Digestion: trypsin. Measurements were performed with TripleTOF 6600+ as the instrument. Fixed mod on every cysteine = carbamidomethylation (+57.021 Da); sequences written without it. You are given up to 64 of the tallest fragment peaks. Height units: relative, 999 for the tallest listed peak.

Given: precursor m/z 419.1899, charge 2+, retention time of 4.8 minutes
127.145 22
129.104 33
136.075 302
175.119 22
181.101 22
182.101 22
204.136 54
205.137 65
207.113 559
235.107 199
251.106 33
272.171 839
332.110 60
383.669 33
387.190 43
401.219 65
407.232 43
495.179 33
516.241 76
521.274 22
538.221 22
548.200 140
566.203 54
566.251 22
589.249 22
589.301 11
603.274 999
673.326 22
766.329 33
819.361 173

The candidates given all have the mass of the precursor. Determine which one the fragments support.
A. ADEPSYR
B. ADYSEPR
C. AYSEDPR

Best fit: C
Totals of matched b and y ions: 3 for A, 6 for B and 8 for C.

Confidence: confident, 99%
Annotated peaks: {"y1": 175.119, "y2": 272.171, "y4": 516.241, "y5": 603.274, "y6": 766.329, "y6 2+": 383.669, "b2": 235.107, "b5": 566.203, "b5-H2O": 548.200, "a2": 207.113, "int. SED": 332.110, "immonium Y": 136.075}